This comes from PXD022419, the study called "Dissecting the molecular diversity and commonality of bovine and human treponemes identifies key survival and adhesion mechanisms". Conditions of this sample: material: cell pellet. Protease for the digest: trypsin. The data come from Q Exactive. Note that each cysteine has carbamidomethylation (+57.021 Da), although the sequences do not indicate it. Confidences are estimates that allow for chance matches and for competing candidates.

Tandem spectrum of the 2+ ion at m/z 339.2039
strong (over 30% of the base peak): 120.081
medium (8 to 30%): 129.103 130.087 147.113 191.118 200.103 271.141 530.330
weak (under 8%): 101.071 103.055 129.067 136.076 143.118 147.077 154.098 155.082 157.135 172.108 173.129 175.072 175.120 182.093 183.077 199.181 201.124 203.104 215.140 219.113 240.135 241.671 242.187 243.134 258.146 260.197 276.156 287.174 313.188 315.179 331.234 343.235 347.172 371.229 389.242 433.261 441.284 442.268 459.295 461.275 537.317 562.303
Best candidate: AGAFLAK - 55% / none of these - 45%
Observed mass: 676.393 Da
Annotation: a2 (101.071), imm F (120.081), b2 (129.067), y1-H2O (129.103), y1-NH3 (130.087), y1 (147.113), a3 (172.108), b3-H2O (182.093), internal AF-CO (191.118), b3 (200.103), y2-NH3 (201.124), internal AF (219.113), y3 (331.234), b4 (347.172), y4-NH3 (461.275)